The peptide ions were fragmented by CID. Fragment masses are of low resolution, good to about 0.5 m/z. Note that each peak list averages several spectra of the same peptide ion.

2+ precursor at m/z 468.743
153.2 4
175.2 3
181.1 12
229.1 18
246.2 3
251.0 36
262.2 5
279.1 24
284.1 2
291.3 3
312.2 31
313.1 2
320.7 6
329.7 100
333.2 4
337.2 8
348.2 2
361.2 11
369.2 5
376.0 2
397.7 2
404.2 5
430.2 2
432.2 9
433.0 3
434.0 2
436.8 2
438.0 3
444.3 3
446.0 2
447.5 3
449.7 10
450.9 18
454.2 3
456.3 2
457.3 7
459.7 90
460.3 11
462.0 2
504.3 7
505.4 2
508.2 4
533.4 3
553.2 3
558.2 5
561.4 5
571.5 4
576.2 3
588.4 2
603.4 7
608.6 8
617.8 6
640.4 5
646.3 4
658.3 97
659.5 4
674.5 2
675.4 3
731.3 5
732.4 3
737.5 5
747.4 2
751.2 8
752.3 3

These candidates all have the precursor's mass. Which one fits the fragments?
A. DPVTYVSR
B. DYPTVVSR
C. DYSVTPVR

Option B: DYPTVVSR.

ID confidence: 99%
Peaks accounted for:
329.7 y6++
658.3 y6
459.7 precursor-H2O++
251.0 a2
279.1 b2
460.3 y4
361.2 y3
561.4 y5
640.4 y6-H2O
558.2 b5-H2O
262.2 y2
576.2 b5
675.4 b6
175.2 y1
348.2 a3